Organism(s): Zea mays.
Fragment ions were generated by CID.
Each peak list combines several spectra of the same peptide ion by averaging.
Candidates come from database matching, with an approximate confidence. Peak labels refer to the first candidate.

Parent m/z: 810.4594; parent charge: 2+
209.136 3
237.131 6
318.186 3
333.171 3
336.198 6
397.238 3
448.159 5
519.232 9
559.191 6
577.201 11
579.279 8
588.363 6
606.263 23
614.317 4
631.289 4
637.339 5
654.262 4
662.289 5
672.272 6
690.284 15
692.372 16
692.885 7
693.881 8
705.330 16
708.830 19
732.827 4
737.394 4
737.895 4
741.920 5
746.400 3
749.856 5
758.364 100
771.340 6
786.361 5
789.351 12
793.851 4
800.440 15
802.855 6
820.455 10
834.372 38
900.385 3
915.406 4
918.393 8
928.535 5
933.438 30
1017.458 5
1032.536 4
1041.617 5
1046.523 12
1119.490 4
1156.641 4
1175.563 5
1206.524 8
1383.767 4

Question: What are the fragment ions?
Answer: y5 at 588.363, y7 at 800.440, y8 at 928.535, y9 at 1041.617, y10 at 1156.641, y12 at 1383.767, y13++ at 741.920, b2 at 237.131, b3 at 336.198, b5 at 579.279, b7 at 820.455, b9 at 1032.536, b11++ at 637.339, b12++ at 693.881, b13++ at 737.394, b3-H2O at 318.186, a2 at 209.136, b13++ 13C at 737.895

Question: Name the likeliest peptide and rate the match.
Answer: HVVQDLKPDIQISK
Match confidence: secure, 99%

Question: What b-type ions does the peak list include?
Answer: b2, b3, b5, b7, b9, b11, b12 and b13.

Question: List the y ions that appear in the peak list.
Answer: y5, y7, y8, y9, y10, y12 and y13.

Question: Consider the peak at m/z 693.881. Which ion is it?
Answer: The signal at m/z 693.881 is annotated b12++: the first 12 residues (HVVQDLKPDIQI), charge 2+.